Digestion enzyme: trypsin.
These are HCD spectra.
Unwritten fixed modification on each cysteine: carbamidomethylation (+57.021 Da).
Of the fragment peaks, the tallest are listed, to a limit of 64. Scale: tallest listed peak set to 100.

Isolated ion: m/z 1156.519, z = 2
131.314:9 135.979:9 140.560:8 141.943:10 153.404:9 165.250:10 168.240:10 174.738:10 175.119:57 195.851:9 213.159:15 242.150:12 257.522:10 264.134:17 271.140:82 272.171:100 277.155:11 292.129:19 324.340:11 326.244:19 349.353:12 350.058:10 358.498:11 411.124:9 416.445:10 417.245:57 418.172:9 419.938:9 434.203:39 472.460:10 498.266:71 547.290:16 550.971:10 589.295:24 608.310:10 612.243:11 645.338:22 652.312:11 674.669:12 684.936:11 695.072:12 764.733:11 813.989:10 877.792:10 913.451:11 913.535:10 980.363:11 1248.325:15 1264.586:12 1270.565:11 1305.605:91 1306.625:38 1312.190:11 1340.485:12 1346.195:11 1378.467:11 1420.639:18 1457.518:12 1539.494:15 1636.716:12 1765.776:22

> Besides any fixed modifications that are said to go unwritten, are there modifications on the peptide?
Yes. On the peptide: carbamylation on the N-terminus.

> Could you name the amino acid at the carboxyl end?
Arginine, symbol R.

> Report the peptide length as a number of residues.
Length: 19 residues.

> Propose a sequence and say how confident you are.
(+43.01)-VQYLEDTDPFACANFPEPR
Confidence in the match: 99%

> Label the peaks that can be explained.
175.119 -> y1 | 264.134 -> int(QY-CO) | 271.140 -> b2 | 272.171 -> y2 | 277.155 -> int(YL) | 292.129 -> int(QY) | 434.203 -> b3 | 498.266 -> y4 | 547.290 -> b4 | 645.338 -> y5 | 1305.605 -> y11 | 1420.639 -> y12 | 1636.716 -> y14

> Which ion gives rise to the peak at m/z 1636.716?
m/z 1636.716 is identified as y14, representing the last 14 residues (DTDPFACANFPEPR), charge 1+.

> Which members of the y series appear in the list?
y1, y2, y4, y5, y11, y12 and y14.

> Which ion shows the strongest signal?
m/z 272.171 is identified as y2, representing the last 2 residues (PR), charge 1+.

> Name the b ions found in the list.
b2, b3 and b4.